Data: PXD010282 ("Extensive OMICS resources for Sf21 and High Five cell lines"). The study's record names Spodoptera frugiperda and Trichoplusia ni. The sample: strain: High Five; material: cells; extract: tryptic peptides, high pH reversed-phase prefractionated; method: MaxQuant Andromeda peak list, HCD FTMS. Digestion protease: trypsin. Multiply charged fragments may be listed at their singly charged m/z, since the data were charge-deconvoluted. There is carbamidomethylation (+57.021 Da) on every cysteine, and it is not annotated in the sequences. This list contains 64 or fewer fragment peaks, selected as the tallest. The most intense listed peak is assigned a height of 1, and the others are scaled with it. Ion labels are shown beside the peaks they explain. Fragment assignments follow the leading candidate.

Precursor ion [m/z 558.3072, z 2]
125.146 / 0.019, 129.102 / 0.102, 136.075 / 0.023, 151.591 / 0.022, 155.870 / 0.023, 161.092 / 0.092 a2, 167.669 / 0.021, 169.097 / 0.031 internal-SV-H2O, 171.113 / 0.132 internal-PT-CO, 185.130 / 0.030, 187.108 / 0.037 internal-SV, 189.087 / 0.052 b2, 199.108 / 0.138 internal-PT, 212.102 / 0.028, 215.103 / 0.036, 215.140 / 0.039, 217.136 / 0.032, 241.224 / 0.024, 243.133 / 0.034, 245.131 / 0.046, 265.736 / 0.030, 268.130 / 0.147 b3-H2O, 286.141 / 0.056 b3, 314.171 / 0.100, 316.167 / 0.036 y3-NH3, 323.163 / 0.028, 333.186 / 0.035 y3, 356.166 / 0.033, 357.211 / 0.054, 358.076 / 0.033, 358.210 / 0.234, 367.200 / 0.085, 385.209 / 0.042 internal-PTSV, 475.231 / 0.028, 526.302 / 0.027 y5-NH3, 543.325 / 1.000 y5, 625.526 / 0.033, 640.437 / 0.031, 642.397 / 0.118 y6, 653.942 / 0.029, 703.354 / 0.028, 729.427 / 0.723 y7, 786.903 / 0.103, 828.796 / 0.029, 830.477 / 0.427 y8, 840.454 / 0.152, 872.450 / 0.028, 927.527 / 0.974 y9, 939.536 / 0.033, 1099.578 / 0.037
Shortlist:
- TSPTSVPLSAR (prob. 99%)
Modifications: none; Elemental formula: C47H82N14O17; Monoisotopic mass: 1114.5982 Da; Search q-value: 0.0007; Stretches of unproven order: T1-S2, P7-L8, S9-R11